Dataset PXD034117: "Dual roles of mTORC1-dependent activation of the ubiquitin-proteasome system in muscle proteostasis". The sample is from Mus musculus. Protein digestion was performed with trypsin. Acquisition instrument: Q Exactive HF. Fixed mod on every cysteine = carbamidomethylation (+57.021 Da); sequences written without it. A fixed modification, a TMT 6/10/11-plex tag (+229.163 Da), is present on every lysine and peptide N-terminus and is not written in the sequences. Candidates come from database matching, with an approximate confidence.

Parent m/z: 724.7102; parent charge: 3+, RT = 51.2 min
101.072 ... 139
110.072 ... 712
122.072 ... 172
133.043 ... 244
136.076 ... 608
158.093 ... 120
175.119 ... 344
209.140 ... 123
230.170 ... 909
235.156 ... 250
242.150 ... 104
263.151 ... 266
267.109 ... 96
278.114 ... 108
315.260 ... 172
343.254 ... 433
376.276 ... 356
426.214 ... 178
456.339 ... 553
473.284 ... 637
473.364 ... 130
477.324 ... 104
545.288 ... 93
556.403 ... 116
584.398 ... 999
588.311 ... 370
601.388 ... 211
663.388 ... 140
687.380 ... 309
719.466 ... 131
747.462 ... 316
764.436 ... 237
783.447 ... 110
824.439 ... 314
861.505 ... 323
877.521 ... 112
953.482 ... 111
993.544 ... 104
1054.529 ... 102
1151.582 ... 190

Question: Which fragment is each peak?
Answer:
175.119	y1 +R
473.284	y4 +LQG
588.311	y5 +D
687.380	y6 +V
824.439	y7 +H
953.482	y8 +E
1054.529	y9 +T
1151.582	y10 +P
343.254	b1 +L
456.339	b2 +L
584.398	b3 +Q
747.462	b4 +Y
861.505	b5 +N
158.093	y1-NH3
315.260	a1
556.403	a3
719.466	a4
242.150	LQ internal
267.109	EH internal
278.114	YN internal
101.072	immonium Q
110.072	immonium H
133.043	immonium C(cam)
136.076	immonium Y
230.170	tag ion

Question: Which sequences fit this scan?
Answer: LLQYNCPTEHVDLQGR
Match confidence: almost certain, 99%